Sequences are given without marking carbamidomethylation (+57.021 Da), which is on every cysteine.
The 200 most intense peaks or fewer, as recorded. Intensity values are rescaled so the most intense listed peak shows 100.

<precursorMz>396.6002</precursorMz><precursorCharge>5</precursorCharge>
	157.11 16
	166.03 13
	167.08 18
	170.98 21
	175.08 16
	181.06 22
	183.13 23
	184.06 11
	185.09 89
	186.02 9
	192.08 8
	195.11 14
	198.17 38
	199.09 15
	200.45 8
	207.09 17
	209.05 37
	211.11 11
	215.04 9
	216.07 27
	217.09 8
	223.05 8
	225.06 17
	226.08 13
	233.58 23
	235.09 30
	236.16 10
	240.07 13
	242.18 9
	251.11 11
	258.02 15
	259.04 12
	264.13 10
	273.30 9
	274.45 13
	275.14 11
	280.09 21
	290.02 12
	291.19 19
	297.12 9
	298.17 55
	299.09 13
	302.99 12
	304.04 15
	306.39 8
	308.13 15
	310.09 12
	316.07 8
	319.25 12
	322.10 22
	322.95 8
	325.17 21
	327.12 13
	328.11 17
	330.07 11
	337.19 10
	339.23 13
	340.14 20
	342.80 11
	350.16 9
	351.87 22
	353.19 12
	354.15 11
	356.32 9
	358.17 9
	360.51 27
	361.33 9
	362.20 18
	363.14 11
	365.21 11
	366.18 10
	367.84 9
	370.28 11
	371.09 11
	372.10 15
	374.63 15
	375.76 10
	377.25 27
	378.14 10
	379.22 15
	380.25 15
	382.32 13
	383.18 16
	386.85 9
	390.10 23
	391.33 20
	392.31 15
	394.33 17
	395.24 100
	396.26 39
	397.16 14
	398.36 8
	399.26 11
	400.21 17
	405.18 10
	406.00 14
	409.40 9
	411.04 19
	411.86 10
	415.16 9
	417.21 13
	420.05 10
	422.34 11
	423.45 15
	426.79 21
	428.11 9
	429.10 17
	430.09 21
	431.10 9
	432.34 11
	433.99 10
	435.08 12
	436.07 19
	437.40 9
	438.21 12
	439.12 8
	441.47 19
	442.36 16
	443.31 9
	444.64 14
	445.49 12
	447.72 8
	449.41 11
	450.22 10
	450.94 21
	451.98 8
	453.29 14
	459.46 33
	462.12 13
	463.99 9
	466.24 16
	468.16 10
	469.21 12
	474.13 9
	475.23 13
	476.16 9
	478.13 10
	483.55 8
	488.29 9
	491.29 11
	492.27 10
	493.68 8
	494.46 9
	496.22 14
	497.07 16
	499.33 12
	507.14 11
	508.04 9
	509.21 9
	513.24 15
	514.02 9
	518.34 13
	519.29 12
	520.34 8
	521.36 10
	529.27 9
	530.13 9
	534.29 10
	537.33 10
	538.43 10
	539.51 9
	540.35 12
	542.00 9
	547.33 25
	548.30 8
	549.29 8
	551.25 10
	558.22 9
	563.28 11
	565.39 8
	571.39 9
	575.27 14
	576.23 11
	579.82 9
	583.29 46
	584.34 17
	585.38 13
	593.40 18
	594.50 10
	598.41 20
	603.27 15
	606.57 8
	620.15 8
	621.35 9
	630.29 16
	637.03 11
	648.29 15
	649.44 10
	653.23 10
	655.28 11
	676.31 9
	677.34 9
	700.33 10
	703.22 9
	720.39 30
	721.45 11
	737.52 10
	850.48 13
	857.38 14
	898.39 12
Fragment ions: y1 at 185.09; y2 at 298.17; y5 at 583.29; y3^2 at 198.17; y6 at 720.39; b2 at 216.07; y5 M+1 at 584.34; y7 at 857.38; y4 or b9-H2O^2 at 496.22; y6 M+1 at 721.45
Peptide matches:
1. TNEQSPHSQIHHSTPIR[Label:13C(6)15N(4)], 99%
Elemental formula: C76[13C]6H129N25[15N]4O28; Calculated monoisotopic mass: 1977.9645 Da; Intensity explained: 12%; Organism: Homo sapiens; Residues whose order the peaks leave open: T1-N2, E3-I10, S13-T14

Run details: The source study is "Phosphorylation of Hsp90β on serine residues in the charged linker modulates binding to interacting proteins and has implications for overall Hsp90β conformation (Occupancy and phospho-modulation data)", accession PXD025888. The sample under study is from Homo sapiens. The peptides were measured on Orbitrap Fusion. Fragment tolerance: 0.5 m/z.